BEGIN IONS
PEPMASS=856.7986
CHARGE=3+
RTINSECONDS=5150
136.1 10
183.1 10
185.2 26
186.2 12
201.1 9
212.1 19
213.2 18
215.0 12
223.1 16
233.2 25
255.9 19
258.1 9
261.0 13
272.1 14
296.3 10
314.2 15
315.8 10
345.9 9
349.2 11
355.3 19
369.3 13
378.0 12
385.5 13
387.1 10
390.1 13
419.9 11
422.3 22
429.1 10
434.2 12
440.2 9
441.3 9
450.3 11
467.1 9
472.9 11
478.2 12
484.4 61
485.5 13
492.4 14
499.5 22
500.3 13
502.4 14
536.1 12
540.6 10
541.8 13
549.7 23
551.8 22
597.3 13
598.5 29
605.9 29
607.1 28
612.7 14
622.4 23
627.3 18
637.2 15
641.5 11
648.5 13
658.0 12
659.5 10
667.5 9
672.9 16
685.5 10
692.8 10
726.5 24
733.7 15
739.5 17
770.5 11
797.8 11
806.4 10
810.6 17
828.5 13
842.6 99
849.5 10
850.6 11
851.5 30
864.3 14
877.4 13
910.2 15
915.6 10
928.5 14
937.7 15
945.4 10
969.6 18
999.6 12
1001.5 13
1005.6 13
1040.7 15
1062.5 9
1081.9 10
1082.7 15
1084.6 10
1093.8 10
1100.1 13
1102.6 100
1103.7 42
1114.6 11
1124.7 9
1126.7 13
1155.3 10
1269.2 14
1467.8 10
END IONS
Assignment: IVAADRIASALEAGQPYPDALASLR, 99%
PTMs: none
Elemental formula: C113H186N32O36
Precursor error: +1.3 ppm
Intensity explained: 25%
Backbone bonds with an ion: 9 of 24
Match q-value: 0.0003
Interpreted peaks: 136.1 -> Y immonium, 185.2 -> a2, 315.8 -> y6(2+), 355.3 -> b4, 605.9 -> b12(2+), 641.5 -> b13(2+), 739.5 -> b7, 810.6 -> b8, 842.6 -> y8, 915.6 -> y18(2+), 1005.6 -> y9, 1084.6 -> y10-H2O, 1102.6 -> y10, 1103.7 -> y10 M+1

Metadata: The sample analysed here came from Methylorubrum extorquens PA1. Sample details: strain: PA1; material: bacterial cells. Enzyme used for proteolysis: trypsin. For these measurements the instrument was Orbitrap Fusion and fragmentation was done by HCD. Fragment tolerance: 0.5 m/z.